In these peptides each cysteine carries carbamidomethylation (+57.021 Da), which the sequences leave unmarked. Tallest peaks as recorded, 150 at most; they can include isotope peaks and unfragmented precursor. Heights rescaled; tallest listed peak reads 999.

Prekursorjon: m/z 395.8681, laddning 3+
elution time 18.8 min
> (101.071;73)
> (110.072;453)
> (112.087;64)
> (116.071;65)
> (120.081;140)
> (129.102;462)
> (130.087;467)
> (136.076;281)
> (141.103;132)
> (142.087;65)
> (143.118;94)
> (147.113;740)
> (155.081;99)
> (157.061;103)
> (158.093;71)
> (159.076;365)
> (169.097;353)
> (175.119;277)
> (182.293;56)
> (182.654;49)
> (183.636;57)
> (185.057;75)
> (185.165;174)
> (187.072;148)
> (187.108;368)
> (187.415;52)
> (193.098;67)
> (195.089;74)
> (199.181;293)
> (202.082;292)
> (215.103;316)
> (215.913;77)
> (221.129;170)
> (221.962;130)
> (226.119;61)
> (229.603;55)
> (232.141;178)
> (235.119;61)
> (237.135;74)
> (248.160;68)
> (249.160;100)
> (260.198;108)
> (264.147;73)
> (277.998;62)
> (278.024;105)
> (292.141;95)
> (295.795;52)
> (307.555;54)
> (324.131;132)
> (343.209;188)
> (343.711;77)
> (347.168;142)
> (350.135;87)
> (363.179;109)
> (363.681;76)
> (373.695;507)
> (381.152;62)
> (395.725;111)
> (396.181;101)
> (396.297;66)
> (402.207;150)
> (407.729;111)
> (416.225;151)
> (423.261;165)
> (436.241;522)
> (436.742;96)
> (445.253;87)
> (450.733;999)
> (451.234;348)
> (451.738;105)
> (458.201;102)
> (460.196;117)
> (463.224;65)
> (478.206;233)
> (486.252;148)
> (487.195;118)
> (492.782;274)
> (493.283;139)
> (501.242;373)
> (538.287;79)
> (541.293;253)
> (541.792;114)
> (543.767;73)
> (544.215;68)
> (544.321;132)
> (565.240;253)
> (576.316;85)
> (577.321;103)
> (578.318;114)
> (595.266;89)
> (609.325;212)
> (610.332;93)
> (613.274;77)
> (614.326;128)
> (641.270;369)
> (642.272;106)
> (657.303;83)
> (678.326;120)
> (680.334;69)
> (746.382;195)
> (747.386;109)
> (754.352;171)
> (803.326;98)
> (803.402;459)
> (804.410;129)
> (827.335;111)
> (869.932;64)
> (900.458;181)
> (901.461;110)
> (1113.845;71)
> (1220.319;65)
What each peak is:
147.11: y1
260.20: y2
423.26: y3
538.29: y4
609.33: y5
746.38: y6
373.70: y6(2+)
803.40: y7
402.21: y7(2+)
900.46: y8
450.73: y8(2+)
486.25: y9(2+)
543.77: y10(2+)
215.10: b2
129.10: y1-18
130.09: y1-17
187.11: a2
226.12: internal APG
292.14: internal PGH
324.13: internal HAD
350.14: internal ADY
363.18: internal APGH
381.15: internal GHAD
478.21: internal PGHAD
487.20: internal HADY
641.27: internal PGHADY
110.07: imm. H
136.08: imm. Y
451.23: y8(2+)+i
451.74: y8(2+)+2i
610.33: y5+i
642.27: internal PGHADY+i
747.39: y6+i
804.41: y7+i
901.46: y8+i
ID: VDAPGHADYIK (confidence 0.99)
Mods: none; Elemental formula: C53H80N14O17; Mass error: -0.1 ppm; Explained intensity: 47%; Bonds covered: 10 of 10; Taxon: Mycobacterium tuberculosis; Order not shown by the fragments: none

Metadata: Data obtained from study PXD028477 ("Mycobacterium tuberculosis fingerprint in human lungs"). The study's record names Homo sapiens and Mycobacterium tuberculosis H37Rv. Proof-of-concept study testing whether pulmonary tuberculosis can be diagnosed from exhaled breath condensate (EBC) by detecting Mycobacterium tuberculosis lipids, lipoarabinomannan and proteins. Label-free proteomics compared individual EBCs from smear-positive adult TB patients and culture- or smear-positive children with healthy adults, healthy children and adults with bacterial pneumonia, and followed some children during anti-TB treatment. Sample details: material: exhaled breath condensate; extract: total protein, trypsin digest. The protease here was trypsin. What were the spectra measured on? Q Exactive HF-X.